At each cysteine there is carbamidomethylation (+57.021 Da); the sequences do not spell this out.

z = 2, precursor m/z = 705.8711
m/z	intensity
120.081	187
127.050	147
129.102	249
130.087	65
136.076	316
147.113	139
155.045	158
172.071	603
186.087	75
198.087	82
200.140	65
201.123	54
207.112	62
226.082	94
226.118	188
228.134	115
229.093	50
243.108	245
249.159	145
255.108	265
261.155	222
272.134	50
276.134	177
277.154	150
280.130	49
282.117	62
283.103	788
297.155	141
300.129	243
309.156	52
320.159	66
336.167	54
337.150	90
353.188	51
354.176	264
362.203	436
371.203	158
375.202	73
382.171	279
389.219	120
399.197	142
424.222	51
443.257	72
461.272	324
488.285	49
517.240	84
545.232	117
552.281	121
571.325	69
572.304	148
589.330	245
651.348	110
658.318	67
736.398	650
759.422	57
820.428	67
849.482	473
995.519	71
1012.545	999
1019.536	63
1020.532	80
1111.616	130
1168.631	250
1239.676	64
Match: GNAGVYLFQVTNK (confidence 99%)
PTMs: none
Formula: C64H99N17O19
Error: -1.9 ppm
Matched intensity: 83%
Cleavages seen: 11 of 12
Protein match: Uncharacterized protein (PBR_0176, D8DZW9)
Protein positions: 657-669
Neutral mass: 1409.728 Da
Order not fixed by the main ion series: G1-N2
Marked peaks:
m/z 1012.545: y8
m/z 283.103: b4-NH3
m/z 736.398: y6
m/z 172.071: b2
m/z 849.482: y7
m/z 362.203: y3
m/z 461.272: y4
m/z 136.076: immonium Y
m/z 382.171: b5-NH3
m/z 1168.631: y10
m/z 129.102: y1-H2O
m/z 243.108: b3
m/z 589.330: y5
m/z 300.129: b4
m/z 261.155: y2
m/z 120.081: immonium F
m/z 276.134: FQ internal
m/z 155.045: b2-NH3
m/z 371.203: a5
m/z 277.154: YL internal
m/z 572.304: y5-NH3
m/z 249.159: YL-CO internal
m/z 399.197: b5
m/z 147.113: y1
m/z 1111.616: y9
m/z 552.281: YLFQ internal
m/z 389.219: LFQ internal
m/z 545.232: b6-NH3
m/z 228.134: QV internal
m/z 226.082: b3-NH3
m/z 186.087: NA internal
m/z 375.202: FQV internal
m/z 443.257: y4-H2O
m/z 995.519: y8-NH3
m/z 571.325: y5-H2O
m/z 658.318: b7-NH3
m/z 320.159: GVY internal
m/z 200.140: QV-CO internal
m/z 130.087: y1-NH3
m/z 1239.676: y11
m/z 282.117: b4-H2O
m/z 201.123: VT internal
m/z 424.222: YLF internal
m/z 272.134: a4
m/z 488.285: LFQV internal

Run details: Species sampled: Segatella baroniae B14. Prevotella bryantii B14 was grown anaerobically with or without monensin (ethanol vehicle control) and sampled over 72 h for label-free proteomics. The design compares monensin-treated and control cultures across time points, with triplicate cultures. Enzyme: trypsin. Fragmentation by HCD; spectra measured on Q Exactive HF.